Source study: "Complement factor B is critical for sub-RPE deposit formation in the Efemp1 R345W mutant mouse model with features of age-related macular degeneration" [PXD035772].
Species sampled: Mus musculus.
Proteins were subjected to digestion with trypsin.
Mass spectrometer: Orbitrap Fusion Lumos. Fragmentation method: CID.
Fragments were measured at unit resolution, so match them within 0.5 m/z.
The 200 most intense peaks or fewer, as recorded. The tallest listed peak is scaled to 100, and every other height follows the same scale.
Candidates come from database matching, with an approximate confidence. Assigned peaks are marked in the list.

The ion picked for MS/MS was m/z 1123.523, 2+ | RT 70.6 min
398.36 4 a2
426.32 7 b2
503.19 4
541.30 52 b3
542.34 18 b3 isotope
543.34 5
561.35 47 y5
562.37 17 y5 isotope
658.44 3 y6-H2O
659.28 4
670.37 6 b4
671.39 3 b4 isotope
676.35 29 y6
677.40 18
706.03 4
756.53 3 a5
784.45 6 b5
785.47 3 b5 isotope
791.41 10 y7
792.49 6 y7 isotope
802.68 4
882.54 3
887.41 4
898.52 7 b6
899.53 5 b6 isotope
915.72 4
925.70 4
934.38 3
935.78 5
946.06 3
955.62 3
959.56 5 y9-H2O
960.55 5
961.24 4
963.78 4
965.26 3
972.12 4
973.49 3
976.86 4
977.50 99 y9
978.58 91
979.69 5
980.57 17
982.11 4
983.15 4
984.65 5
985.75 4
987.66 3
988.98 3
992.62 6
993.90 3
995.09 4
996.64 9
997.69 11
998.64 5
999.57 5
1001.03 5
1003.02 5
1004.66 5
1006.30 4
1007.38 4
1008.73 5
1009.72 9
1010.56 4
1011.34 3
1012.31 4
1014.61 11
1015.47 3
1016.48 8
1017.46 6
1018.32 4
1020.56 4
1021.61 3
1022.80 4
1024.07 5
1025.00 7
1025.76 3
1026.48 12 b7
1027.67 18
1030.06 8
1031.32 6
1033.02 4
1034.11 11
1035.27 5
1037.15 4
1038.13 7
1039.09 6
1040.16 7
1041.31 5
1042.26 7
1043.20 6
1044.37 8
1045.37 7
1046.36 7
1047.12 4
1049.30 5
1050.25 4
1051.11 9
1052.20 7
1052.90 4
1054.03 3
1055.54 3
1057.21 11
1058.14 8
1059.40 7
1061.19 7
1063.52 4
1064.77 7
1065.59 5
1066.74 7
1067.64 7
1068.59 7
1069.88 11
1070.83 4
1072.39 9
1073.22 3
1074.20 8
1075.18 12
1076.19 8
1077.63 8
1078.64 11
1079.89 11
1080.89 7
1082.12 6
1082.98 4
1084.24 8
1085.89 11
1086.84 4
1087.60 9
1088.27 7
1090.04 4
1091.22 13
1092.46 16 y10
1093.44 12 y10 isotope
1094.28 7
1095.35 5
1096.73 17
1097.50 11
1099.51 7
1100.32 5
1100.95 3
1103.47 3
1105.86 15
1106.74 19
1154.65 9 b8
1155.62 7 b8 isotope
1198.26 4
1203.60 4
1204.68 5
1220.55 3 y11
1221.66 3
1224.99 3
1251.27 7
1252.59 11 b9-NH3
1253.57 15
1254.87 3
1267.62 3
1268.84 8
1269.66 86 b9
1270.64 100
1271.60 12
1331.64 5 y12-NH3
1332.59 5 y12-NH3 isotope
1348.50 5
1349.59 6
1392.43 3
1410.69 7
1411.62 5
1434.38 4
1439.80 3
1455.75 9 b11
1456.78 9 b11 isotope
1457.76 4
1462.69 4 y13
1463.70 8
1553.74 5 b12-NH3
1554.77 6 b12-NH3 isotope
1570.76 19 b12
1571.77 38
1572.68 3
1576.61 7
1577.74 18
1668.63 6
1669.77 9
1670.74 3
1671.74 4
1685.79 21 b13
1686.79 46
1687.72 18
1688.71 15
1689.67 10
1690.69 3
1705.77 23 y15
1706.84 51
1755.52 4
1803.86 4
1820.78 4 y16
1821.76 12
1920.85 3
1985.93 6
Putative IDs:
1. [+229.1629]-PVDENNQQDGEDDSLVSR (99%)
Elemental formula: C87[13C]4H145N26[15N]O39; Calculated monoisotopic mass: 2245.0298 Da; Intensity explained: 31%; Bond coverage: 11 of 17; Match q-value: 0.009; Species: Mus musculus; Observed mass: 2245.031 Da; Residues the ladder does not order: P1-V2, G10-E11, S14-R18